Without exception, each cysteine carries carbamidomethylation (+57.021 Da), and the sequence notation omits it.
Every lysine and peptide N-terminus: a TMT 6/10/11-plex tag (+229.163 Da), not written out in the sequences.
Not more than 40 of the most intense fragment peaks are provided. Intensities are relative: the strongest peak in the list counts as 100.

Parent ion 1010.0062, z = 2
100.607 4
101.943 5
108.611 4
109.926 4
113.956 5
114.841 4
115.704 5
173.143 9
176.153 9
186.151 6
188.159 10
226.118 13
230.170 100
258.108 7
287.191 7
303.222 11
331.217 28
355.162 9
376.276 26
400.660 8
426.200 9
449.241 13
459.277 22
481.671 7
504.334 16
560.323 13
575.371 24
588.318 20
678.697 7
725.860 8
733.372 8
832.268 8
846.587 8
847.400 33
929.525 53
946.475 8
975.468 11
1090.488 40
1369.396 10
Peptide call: TQESGDQDPQEAQK (confident)
Calculated mass: 2017.9958 Da
Matched intensity: 72%
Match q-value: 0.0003
Residues whose order the peaks leave open: S4-D6, Q7-D8, P9-E11
Peak labels: 226.118 -> internal PQ; 230.170 -> intact tag; 258.108 -> internal QE; 303.222 -> a1; 331.217 -> b1; 355.162 -> internal PQE; 376.276 -> y1; 426.200 -> internal PQEA; 459.277 -> b2; 504.334 -> y2; 560.323 -> a3; 575.371 -> y3; 588.318 -> b3; 847.400 -> b6; 929.525 -> y6; 1090.488 -> b8

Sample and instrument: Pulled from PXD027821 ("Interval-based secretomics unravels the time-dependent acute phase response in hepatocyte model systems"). Material from Homo sapiens was analysed. Recorded for this sample: material: secretome (cell culture supernatant). Digestion protease: trypsin. Analysis was carried out on Q Exactive.